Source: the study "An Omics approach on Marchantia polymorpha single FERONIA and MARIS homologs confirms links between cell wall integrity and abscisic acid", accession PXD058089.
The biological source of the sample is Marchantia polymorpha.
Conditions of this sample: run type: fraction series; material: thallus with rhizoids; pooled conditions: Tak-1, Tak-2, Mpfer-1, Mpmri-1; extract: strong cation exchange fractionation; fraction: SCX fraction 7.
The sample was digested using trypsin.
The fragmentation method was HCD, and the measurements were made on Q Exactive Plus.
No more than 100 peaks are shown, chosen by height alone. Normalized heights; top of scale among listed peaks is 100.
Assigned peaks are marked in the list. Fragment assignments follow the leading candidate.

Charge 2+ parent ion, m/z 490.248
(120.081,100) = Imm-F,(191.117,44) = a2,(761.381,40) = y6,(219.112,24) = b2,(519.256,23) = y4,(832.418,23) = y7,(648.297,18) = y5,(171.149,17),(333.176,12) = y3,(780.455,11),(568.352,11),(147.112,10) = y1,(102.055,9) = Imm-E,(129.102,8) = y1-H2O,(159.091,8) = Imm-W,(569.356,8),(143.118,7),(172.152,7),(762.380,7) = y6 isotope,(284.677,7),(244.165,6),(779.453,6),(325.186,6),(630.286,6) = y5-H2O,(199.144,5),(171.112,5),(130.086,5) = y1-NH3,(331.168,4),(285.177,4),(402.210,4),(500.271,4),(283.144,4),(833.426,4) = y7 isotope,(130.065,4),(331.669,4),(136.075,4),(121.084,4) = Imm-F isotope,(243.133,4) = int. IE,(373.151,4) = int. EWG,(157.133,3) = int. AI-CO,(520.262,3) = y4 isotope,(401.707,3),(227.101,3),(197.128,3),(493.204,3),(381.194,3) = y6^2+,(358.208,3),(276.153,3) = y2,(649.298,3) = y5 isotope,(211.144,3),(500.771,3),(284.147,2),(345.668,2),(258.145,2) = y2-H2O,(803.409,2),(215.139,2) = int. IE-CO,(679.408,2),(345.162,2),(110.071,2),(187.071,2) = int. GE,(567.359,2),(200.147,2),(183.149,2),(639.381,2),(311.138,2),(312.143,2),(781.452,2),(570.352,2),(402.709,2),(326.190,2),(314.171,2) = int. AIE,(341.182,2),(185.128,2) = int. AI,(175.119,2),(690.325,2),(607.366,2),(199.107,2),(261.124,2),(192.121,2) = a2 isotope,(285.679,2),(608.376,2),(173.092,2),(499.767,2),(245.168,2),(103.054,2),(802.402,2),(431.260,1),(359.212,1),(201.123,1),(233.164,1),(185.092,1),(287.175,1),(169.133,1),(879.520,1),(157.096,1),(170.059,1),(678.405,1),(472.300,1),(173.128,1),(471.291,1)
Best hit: FAIEWGEK
Assignment confidence: confident
Modifications: none
Calculated monoisotopic mass: 978.4811 Da
Bonds covered: 7 of 7
Protein match: NADP-dependent oxidoreductase domain-containing protein (AXG93_2789s1170, A0A176W814)
Taxon: Marchantia polymorpha
Stretches of unproven order: none